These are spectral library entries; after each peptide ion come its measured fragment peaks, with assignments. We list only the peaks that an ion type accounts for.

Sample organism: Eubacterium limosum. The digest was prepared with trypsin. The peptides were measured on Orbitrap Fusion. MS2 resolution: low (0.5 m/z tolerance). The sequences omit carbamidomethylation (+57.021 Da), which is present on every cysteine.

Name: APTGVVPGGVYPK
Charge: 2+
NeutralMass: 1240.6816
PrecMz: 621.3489
peak_list:
  244.0: 3  # y2+
  426.2: 9  # b5+
  497.2: 6  # a6+
  507.3: 4  # b6-H2O+
  525.2: 14  # b6+
  526.2: 3  # b6+ iso1
  528.3: 9  # y11-H2O++
  585.9: 100  # y12++
  612.1: 27  # parent-H2O++
  717.3: 38  # y7+
  816.5: 19  # y8+
  972.5: 5  # y10+
  998.4: 15  # b11+
  999.4: 7  # b11+ iso1
Match confidence: 0.99